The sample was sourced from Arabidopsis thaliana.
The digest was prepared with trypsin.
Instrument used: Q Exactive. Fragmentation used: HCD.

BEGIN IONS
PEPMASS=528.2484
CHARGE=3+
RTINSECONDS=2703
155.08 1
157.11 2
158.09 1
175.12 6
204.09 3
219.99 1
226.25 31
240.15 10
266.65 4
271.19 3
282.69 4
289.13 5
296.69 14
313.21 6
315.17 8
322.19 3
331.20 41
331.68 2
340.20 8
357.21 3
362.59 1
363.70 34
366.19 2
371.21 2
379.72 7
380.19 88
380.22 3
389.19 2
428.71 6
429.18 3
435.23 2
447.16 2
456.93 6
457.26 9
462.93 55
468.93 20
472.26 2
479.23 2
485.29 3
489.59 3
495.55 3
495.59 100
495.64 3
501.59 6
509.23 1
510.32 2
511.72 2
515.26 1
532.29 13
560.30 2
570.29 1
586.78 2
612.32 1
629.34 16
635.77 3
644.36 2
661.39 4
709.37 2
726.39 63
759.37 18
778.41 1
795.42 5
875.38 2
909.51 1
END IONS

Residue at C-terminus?
R = arginine.

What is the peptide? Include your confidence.
RRPS(ph)LS(ph)PPPPYR
Estimated probability: 99%

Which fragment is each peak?
175.12 -> y1; 435.23 -> y3; 532.29 -> y4; 266.65 -> y4++; 629.34 -> y5; 315.17 -> y5++; 726.39 -> y6; 363.70 -> y6++; 635.77 -> y10++; 313.21 -> b2; 157.11 -> b2++; 289.13 -> b4++; 429.18 -> b6++; 158.09 -> y1-NH3; 515.26 -> y4-NH3; 612.32 -> y5-NH3; 709.37 -> y6-NH3; 795.42 -> y7-H3PO4; 875.38 -> y7-H2O; 586.78 -> y10-H3PO4++; 240.15 -> b4-H3PO4++; 296.69 -> b5-H3PO4++; 759.37 -> b6-H3PO4; 380.19 -> b6-H3PO4++; 428.71 -> b7-H3PO4++; 495.59 -> p-H3PO4+++

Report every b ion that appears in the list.
b2, b4 and b6.

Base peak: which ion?
m/z: 495.59 | Ion: p-H3PO4+++ | Description: the whole peptide after loss of phosphoric acid

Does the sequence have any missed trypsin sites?
Count: 1. Location: after R1.